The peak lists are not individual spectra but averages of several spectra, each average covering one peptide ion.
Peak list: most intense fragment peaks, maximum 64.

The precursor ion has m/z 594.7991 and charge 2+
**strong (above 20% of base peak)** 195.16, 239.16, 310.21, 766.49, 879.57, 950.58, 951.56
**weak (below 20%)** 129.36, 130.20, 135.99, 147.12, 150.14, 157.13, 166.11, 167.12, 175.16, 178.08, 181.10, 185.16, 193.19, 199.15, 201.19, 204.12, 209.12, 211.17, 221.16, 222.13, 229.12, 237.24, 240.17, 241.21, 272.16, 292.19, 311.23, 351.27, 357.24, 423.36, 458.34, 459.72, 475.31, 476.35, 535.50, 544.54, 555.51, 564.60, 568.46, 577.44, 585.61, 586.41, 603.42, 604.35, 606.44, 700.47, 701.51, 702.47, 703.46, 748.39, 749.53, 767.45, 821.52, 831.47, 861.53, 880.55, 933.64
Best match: THAIYQWNR (prob. 0.99)
Modified residues: none; Elemental formula: C54H77N17O14; Monoisotopic mass: 1187.5836 Da; Share of listed intensity explained: 68%; Backbone bonds with an ion: 7 of 8; Residues whose order the peaks leave open: W7-N8
Peak annotations:
* 175.16 = y1+
* 475.31 = y3+
* 603.42 = y4+
* 766.49 = y5+
* 879.57 = y6+
* 950.58 = y7+
* 544.54 = y8++
* 239.16 = b2+
* 310.21 = b3+
* 423.36 = b4+
* 157.13 = y1-H2O+
* 272.16 = y2-NH3+
* 458.34 = y3-NH3+
* 748.39 = y5-H2O+
* 861.53 = y6-H2O+
* 933.64 = y7-NH3+
* 221.16 = b2-H2O+
* 222.13 = b2-NH3+
* 292.19 = b3-H2O+
* 568.46 = b5-H2O+
* 211.17 = a2+
* 604.35 = y4+ M+1
* 767.45 = y5+ M+1
* 880.55 = y6+ M+1
* 951.56 = y7+ M+1

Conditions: Taxonomy: Zea mays. Note that fragmentation was by HCD. Fragment masses are of low resolution, good to about 0.5 m/z.